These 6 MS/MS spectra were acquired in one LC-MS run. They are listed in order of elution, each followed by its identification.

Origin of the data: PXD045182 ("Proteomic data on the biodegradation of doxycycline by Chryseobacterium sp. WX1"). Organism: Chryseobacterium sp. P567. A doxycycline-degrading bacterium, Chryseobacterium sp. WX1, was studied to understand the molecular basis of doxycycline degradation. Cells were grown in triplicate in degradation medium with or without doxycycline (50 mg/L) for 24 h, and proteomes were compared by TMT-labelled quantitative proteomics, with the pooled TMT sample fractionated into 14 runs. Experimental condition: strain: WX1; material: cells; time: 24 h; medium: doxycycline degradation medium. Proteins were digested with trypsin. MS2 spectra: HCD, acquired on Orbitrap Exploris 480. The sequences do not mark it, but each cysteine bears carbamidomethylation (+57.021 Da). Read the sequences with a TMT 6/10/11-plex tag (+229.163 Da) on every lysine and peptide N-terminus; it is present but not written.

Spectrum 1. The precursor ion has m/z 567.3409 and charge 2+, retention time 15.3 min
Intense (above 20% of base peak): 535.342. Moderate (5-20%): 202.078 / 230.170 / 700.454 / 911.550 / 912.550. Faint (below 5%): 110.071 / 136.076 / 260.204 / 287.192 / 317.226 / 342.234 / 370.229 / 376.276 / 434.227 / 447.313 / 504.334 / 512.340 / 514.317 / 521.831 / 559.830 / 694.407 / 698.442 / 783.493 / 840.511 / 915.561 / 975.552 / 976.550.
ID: GM[Oxidation]PVGAK (good, 90%)
Bond coverage: 5 of 6 | Precursor neutral mass: 1132.667 Da | Stretches of unproven order: P3-V4
Assignments: p-64^2 = 535.342 | y5 = 700.454 | tag ion = 230.170 | y3 = 504.334 | b2-64 = 370.229 | b1 = 287.192 | y1 = 376.276 | b2 = 434.227 | y6-64 = 783.493 | y2 = 447.313 | b6-64 = 694.407

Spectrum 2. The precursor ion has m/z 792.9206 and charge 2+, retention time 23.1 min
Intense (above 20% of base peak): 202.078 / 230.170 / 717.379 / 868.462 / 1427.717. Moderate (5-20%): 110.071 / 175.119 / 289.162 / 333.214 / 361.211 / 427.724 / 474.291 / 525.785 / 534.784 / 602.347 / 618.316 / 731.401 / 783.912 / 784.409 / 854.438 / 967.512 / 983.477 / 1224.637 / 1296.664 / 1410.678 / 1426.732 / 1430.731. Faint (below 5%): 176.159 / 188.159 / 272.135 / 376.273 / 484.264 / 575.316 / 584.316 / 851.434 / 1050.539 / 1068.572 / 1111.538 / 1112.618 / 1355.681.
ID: MLQDHITVENR (firm, 99%)
Bond coverage: 10 of 10 | From protein: DUF2750 domain-containing protein (AOB46_13415, A0A0N0ZU65) | Precursor neutral mass: 1583.827 Da | Stretches of unproven order: none
Assignments: y7 = 868.462 | b4 = 717.379 | tag ion = 230.170 | y2 = 289.162 | b1 = 361.211 | y1 = 175.119 | p-17^2 = 784.409 | b5^2 = 427.724 | b5 = 854.438 | b7-18^2 = 525.785 | y10 = 1224.637 | H immonium = 110.071 | b2 = 474.291 | a1 = 333.214 | b9 = 1296.664 | y5 = 618.316 | b7^2 = 534.784 | p-18^2 = 783.912 | b3 = 602.347 | b6 = 967.512 | y6 = 731.401 | y8 = 983.477 | b8-18^2 = 575.316 | b8^2 = 584.316 | b7 = 1068.572 | y9 = 1111.538 | b6^2 = 484.264 | y7-17 = 851.434 | y2-17 = 272.135 | b7-18 = 1050.539

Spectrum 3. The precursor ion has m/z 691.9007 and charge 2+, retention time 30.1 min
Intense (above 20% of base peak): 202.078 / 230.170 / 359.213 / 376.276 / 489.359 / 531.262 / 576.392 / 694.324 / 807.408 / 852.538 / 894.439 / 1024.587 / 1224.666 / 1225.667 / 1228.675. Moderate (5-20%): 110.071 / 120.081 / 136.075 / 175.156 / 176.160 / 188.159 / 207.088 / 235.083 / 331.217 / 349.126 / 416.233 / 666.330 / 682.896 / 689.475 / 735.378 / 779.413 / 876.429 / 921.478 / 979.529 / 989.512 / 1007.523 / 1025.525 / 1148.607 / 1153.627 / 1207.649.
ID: EGDYLSIK (firm, 99%)
Bond coverage: 7 of 7 | Precursor neutral mass: 1381.787 Da | Stretches of unproven order: none
Assignments: b3 = 531.262 | tag ion = 230.170 | y1 = 376.276 | y5 = 852.538 | y3 = 576.392 | b6 = 894.439 | b5 = 807.408 | b4 = 694.324 | y7 = 1024.587 | b1 = 359.213 | y2 = 489.359 | y4 = 689.475 | p-18^2 = 682.896 | b7 = 1007.523 | b6-18 = 876.429 | a1 = 331.217 | a5 = 779.413 | b7-18 = 989.512 | Y immonium = 136.075 | b2 = 416.233 | a7 = 979.529 | a4 = 666.330

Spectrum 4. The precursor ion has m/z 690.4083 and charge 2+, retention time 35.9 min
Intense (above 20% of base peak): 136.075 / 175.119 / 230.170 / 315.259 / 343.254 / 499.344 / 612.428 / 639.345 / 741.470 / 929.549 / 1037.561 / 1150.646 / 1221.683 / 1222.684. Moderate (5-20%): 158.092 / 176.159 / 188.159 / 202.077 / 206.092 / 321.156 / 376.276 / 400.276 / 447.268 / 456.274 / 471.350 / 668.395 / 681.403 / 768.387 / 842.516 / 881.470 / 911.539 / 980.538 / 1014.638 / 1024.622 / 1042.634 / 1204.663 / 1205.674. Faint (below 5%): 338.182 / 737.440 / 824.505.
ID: IGVLETSLYR (firm, 99%)
Bond coverage: 9 of 9 | From protein: DNA mismatch repair protein MutS (mutS, A0A411DS10) | Precursor neutral mass: 1378.802 Da | Stretches of unproven order: none
Assignments: tag ion = 230.170 | y9 = 1037.561 | y1 = 175.119 | b7 = 929.549 | b1 = 343.254 | a1 = 315.259 | Y immonium = 136.075 | b5 = 741.470 | b3 = 499.344 | y5 = 639.345 | b4 = 612.428 | b7-18 = 911.539 | y2-17 = 321.156 | y7 = 881.470 | b2 = 400.276 | b8 = 1042.634 | p-18^2 = 681.403 | b6 = 842.516 | a3 = 471.350 | b8-18 = 1024.622 | y1-17 = 158.092 | y6 = 768.387 | y8 = 980.538 | a8 = 1014.638 | y2 = 338.182 | b6-18 = 824.505

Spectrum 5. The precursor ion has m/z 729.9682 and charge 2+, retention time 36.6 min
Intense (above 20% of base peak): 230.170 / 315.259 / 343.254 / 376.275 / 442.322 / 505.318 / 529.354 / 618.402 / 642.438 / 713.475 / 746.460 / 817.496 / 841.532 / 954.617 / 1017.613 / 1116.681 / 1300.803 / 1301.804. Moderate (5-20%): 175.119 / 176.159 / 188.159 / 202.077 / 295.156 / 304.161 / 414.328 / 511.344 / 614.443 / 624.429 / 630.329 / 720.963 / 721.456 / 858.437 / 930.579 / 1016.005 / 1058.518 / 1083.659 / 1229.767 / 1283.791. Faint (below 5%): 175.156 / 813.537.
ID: IVSLAQIEK (firm, 99%)
Bond coverage: 8 of 8 | From protein: Band 7 family protein (AOB46_13945, A0A0N0IVG0) | Precursor neutral mass: 1457.922 Da | Stretches of unproven order: none
Assignments: tag ion = 230.170 | b1 = 343.254 | y8 = 1116.681 | y7 = 1017.613 | y1 = 376.275 | y5 = 817.496 | b2 = 442.322 | b3 = 529.354 | a1 = 315.259 | b6 = 841.532 | b5 = 713.475 | y2 = 505.318 | b4 = 642.438 | y4 = 746.460 | y3 = 618.402 | b7 = 954.617 | y6 = 930.579 | b8 = 1083.659 | p-17^2 = 721.456 | p-18^2 = 720.963 | b4-18 = 624.429 | a4 = 614.443 | b3-18 = 511.344 | a2 = 414.328 | a6 = 813.537

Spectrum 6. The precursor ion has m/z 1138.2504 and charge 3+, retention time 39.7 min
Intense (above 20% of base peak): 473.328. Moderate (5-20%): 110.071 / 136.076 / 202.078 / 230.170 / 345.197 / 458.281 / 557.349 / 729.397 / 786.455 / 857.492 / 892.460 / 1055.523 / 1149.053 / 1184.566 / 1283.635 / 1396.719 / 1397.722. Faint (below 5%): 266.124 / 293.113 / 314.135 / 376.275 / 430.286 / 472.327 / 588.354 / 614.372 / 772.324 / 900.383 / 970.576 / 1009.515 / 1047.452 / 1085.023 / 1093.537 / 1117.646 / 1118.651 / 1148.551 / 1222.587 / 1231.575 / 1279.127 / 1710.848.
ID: DIVGDYYEVLPTDYGTHQFIAPTDPK (firm, 99%)
Bond coverage: 17 of 25 | From protein: GNAT family N-acetyltransferase (EU348_10545, A0A411DMJ9) | Precursor neutral mass: 3411.729 Da | Stretches of unproven order: P11-Q18, P22-T23
Assignments: y2 = 473.328 | y5 = 786.455 | b5 = 729.397 | b8 = 1184.566 | b10 M+1 = 1397.722 | H immonium = 110.071 | b10 = 1396.719 | b9 = 1283.635 | y6 = 857.492 | b6 = 892.460 | Y immonium = 136.076 | tag ion = 230.170 | b1 = 345.197 | b3 = 557.349 | b2 = 458.281 | b7 = 1055.523 | y7 = 970.576 | y8 M+1 = 1118.651 | y8 = 1117.646 | int(PTD) = 314.135 | int(HQ) = 266.124 | y1 = 376.275 | a2 = 430.286 | b4 = 614.372 | y3 = 588.354 | b18^2 = 1148.551 | int(YE) = 293.113